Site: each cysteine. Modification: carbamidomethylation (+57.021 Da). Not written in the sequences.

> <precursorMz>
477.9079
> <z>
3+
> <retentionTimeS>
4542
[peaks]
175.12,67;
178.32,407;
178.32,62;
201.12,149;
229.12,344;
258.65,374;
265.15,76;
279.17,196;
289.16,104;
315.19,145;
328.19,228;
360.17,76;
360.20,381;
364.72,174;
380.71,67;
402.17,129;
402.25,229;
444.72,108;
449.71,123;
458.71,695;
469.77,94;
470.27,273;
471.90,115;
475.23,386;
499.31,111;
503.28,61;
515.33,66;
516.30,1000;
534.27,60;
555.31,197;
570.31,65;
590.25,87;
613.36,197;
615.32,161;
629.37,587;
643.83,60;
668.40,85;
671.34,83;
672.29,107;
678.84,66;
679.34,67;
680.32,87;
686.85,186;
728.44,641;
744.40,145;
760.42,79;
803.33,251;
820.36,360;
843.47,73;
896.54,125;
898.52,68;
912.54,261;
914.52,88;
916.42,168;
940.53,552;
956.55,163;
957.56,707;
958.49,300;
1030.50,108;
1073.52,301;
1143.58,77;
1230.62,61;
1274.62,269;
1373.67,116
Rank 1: EGRDDVMLPLMR - 99%
PTMs: none
Monoisotopic mass: 1430.7010 Da
Matched intensity: 52%
Bonds covered: 11 of 11
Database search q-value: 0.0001
Residues the ladder does not order: none
Fragment matches: 516.30 = y4, 458.71 = b8^2, 629.37 = y5, 475.23 = c4, 360.20 = c3, 258.65 = y4^2, 820.36 = c7, 1073.52 = z9, 958.49 = z8, 1274.62 = c11, 803.33 = b7, 613.36 = z5, 916.42 = b8, 615.32 = z10^2, 315.19 = y5^2, 744.40 = z6, 402.17 = b7^2, 449.71 = b8-H2O^2, 471.90 = precursor-H2O^3, 1030.50 = c9, 672.29 = b6, 590.25 = c5, 760.42 = y6, 1143.58 = c10, 843.47 = z7, 175.12 = y1, 380.71 = y6^2, 1230.62 = z10+H, 643.83 = z11^2

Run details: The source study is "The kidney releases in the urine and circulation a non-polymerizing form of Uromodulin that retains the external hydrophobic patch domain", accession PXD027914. Conditions of this sample: organism: Homo sapiens; method: Orbitrap Fusion Lumos, trypsin digest, EThcD. Protease: trypsin. Precursors were fragmented using EThcD.